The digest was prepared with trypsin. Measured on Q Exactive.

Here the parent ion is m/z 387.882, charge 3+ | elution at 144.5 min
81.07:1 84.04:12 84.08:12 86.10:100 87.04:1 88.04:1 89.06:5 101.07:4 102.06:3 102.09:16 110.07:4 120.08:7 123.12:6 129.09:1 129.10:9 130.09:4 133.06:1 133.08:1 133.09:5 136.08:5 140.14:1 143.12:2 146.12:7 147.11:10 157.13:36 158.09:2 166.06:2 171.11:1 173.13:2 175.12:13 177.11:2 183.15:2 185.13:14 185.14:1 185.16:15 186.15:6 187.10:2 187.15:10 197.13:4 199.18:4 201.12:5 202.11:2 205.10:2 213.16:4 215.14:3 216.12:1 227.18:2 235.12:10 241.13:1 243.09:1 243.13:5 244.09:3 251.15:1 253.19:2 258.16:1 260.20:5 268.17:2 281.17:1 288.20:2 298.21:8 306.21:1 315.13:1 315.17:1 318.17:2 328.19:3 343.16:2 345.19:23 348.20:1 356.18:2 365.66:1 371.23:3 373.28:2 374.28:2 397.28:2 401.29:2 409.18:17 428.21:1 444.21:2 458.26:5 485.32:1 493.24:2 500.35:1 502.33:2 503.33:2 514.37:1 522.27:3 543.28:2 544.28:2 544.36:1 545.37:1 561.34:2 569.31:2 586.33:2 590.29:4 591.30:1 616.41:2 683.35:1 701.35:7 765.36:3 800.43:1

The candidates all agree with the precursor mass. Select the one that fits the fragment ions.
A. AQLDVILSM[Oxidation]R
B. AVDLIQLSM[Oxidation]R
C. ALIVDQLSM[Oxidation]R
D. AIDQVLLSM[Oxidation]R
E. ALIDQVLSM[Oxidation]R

C: ALIVDQLSM[Oxidation]R. b and y ion matches: 5 for A, 5 for B, 8 for C, 6 for D and 6 for E.

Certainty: confident, 99%
Ions assigned:
y1: 175.12
y3: 409.18
y3++: 205.10
y4: 522.27
y6: 765.36
b2: 185.13
b3: 298.21
b4: 397.28
y1-NH3: 158.09
y2-CH4SO: 258.16
y3-CH4SO: 345.19
y5-CH4SO: 586.33
y6-CH4SO: 701.35
y7-CH4SO: 800.43
a2: 157.13
int. IVD: 328.19
int. VDQ: 343.16
int. DQLS: 444.21
imm Q-NH3: 84.04
imm L/I: 86.10
imm D: 88.04
imm Q: 101.07